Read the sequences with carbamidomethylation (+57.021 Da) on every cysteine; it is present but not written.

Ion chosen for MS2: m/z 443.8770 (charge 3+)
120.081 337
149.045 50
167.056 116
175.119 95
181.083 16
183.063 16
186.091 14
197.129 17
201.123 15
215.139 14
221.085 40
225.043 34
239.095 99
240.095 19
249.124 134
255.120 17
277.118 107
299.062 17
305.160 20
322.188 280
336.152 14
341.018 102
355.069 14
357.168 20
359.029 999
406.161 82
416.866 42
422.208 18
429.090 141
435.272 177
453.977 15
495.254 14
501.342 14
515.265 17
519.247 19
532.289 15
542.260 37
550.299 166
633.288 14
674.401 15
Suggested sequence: FEELNM(+15.99)DLFR [confident]
Modified residues: oxidation on M6; Molecular formula: C59H88N14O19S; Explained intensity: 43%; Protein: Endoplasmic reticulum chaperone BiP (HSPA5, P11021); Protein's organism: Homo sapiens; Observed mass: 1328.609 Da
Ion assignments: 120.08 [imm F] | 175.12 [y1] | 249.12 [a2] | 277.12 [b2] | 305.16 [y2-NH3] | 322.19 [y2] | 406.16 [b3] | 435.27 [y3] | 519.25 [b4] | 532.29 [y4-H2O] | 550.30 [y4] | 633.29 [b5]

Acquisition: Sample origin: Homo sapiens. Peptides were generated by digestion with trypsin. The technique used to fragment the peptides was HCD.